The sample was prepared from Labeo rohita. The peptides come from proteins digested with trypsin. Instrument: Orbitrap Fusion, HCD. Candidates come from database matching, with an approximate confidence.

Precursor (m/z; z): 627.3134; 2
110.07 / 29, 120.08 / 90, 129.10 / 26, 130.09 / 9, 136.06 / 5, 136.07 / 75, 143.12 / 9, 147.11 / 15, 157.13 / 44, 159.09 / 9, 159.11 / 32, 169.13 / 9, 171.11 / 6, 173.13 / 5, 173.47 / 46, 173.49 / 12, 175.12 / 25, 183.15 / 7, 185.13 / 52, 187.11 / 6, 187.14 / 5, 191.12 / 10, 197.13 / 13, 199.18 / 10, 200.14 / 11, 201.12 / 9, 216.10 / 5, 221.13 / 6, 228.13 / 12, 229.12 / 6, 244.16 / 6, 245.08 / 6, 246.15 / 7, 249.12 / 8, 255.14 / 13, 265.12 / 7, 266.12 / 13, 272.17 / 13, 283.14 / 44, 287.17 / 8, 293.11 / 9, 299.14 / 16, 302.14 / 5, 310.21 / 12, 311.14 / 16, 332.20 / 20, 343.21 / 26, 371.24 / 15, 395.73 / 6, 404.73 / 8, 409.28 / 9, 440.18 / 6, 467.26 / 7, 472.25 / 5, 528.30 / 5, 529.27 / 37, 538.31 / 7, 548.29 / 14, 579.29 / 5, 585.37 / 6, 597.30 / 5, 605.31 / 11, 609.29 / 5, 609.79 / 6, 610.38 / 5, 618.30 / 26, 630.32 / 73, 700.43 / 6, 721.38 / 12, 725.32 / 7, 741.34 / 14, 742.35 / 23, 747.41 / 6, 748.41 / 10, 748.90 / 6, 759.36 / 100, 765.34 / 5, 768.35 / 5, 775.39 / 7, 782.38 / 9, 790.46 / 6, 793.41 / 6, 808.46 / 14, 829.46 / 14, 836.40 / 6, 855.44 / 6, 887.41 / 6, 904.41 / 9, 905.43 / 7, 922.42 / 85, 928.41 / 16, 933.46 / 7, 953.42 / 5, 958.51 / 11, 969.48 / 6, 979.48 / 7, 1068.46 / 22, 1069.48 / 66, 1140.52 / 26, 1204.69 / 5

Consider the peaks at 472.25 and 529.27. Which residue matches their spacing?
A difference of 57.02 is observed; it matches glycine (G), residue mass 57.02.

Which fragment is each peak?
759.36 y7, 120.08 immonium F, 922.42 y8, 136.07 immonium Y, 630.32 y6, 1069.48 y9, 185.13 b2, 157.13 a2, 283.14 internal FY-CO, 529.27 y5, 1140.52 y10, 343.21 y3, 618.30 parent-H2O(2+), 175.12 y1, 332.20 b3, 311.14 internal FY, 741.34 y7-H2O, 255.14 y2-NH3, 272.17 y2, 293.11 internal YE, 782.38 b7, 904.41 y8-H2O, 265.12 internal YE-CO, 440.18 internal FYE, 472.25 y4

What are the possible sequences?
LAFYETGEAPR
Match confidence: near certain

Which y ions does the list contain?
y1, y2, y3, y4, y5, y6, y7, y8, y9 and y10.

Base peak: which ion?
m/z 759.36 is y7: the last 7 residues (ETGEAPR), charge 1+.